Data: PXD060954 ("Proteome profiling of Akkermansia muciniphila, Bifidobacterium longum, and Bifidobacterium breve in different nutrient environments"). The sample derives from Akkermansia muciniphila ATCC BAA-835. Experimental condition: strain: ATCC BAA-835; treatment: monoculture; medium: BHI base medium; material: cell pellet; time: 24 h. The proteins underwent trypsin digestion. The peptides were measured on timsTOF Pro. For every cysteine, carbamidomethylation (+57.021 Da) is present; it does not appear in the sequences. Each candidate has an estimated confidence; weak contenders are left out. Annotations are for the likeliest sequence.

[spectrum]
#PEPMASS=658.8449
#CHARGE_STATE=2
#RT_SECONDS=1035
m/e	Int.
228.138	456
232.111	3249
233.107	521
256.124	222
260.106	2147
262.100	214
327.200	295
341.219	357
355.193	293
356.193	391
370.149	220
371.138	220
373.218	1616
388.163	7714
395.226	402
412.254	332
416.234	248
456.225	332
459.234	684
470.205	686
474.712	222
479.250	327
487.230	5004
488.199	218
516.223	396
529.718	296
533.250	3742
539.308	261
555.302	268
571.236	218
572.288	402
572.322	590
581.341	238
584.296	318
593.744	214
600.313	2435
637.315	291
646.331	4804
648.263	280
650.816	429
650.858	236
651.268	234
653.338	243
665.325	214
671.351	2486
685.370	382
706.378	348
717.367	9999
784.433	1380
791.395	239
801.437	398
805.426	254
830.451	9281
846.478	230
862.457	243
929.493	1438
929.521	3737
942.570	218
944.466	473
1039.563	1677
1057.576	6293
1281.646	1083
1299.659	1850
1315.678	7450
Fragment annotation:
373.218,y3
533.250,y4
646.331,y5
717.367,y6
830.451,y7
929.521,y8
1057.576,y9
260.106,b2
388.163,b3
487.230,b4
600.313,b5
671.351,b6
784.433,b7
944.466,b8
356.193,y3-NH3
516.223,y4-NH3
1039.563,y9-H2O
370.149,b3-H2O
371.138,b3-NH3
470.205,b4-NH3
653.338,b6-H2O
232.111,a2
459.234,a4
572.322,a5
327.200,internal VQV
341.219,internal QVL
412.254,internal QVLA
Best match: CVQVLALCPTR [near certain, 99%]
Modifications: only the fixed ones
Formula: C55H97N17O16S2
Calculated mass: 1315.6741 Da
Matched intensity: 77%
Bonds covered: 7 of 10
From protein: RNA helicase (Amuc_0452, B2UNH8)
Residues: 73-83
Protein's organism: Akkermansia muciniphila
Measured neutral mass: 1315.675 Da
Order not shown by the fragments: C1-V2, P9-R11